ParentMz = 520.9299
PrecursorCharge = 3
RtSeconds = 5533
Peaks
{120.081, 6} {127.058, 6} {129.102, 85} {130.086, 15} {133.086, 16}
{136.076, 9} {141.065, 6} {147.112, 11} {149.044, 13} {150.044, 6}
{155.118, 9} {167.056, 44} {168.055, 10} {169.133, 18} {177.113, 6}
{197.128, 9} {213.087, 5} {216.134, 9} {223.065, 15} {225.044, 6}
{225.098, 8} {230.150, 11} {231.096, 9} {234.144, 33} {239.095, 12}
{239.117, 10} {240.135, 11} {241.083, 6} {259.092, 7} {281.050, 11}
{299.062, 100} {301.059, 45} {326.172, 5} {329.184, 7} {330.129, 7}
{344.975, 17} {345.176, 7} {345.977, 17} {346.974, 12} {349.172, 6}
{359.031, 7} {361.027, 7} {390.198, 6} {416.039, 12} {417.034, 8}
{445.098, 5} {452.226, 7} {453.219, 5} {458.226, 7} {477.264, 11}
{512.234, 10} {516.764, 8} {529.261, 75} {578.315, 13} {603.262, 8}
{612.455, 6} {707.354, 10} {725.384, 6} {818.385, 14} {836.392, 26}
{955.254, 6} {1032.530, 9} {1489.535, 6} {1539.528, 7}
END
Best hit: KEEAAPVEETKDSK (very strong)
Modifications: none
Chemical formula: C65H109N17O27
Calculated monoisotopic mass: 1559.7679 Da
Explained intensity: 42%
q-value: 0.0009
From protein: Conserved lysine-rich protein, putative (AFUA_4G12450, Q4WQD6)
Position in protein: 244-257
Residues the ladder does not order: K1-A4, P6-V7
Labelled peaks: {"y1 +K": 147.11, "y2 +S": 234.14, "y3 +D": 349.17, "y4 +K": 477.26, "y5 +T": 578.32, "y6 +E": 707.35, "y7 +E": 836.39, "y9 +PV": 1032.53, "y9++": 516.76, "b4": 458.23, "b5 +A": 529.26, "b7 +PV": 725.38, "y1-H2O": 129.10, "y1-NH3": 130.09, "y2-H2O": 216.13, "y6-H2O++": 345.18, "y7-H2O": 818.39, "b2-H2O": 240.14, "b5-NH3": 512.23, "a2": 230.15, "int PVE": 326.17, "int EEA": 330.13}

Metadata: Sample conditions: strain: CEA10; material: resting conidia. The digesting enzyme was trypsin. Data were collected on Q Exactive.